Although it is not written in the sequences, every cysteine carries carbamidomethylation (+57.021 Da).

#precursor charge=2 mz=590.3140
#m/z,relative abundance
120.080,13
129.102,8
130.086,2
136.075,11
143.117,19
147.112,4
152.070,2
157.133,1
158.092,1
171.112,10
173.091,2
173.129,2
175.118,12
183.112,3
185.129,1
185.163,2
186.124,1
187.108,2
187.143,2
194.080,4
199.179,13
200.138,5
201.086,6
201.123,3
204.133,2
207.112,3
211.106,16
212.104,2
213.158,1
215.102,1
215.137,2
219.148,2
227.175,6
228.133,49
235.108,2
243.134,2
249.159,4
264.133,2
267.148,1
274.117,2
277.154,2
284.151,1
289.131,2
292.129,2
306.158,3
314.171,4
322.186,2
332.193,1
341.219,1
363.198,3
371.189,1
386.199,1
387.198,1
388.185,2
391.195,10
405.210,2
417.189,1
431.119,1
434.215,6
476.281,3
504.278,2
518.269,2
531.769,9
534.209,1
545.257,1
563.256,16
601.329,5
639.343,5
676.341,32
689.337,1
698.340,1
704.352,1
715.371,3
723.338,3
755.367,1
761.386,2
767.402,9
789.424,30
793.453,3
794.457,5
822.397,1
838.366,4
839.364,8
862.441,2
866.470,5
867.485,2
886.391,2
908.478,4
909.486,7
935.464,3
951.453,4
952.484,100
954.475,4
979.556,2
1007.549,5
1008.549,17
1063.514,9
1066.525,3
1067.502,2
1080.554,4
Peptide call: VQYLLEQMR
Assignment confidence: very strong
Monoisotopic mass: 1178.6118 Da; Error: +1.4 ppm; From protein: PCI domain-containing protein (rpn-5, Q19324); Precursor neutral mass: 1178.613 Da; Order taken from the database: none
Fragment annotation: 136.075 imm Y, 158.092 y1-NH3, 175.118 y1, 199.179 int LL-CO, 200.138 a2, 211.106 b2-NH3, 215.137 int LE-CO, 227.175 int LL, 228.133 b2, 243.134 int LE, 249.159 int YL-CO, 264.133 int QY-CO, 277.154 int YL, 289.131 y2-NH3, 292.129 int QY, 306.158 y2, 363.198 a3, 371.189 int LEQ, 391.195 b3, 405.210 int QYL, 417.189 y3-NH3, 434.215 y3, 476.281 a4, 504.278 b4, 531.769 y8-H2O^2, 563.256 y4, 676.341 y5, 789.424 y6, 935.464 y7-NH3, 952.484 y7, 1063.514 y8-NH3, 1080.554 y8

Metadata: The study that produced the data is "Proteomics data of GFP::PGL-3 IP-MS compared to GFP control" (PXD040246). The sample analysed here came from Caenorhabditis elegans. Experimental condition: material: embryos; treatment: heat stress (26 °C); extract: GFP-Trap immunoprecipitation. The protease here was trypsin. For these measurements the instrument was Orbitrap Exploris 480 and fragmentation was done by HCD.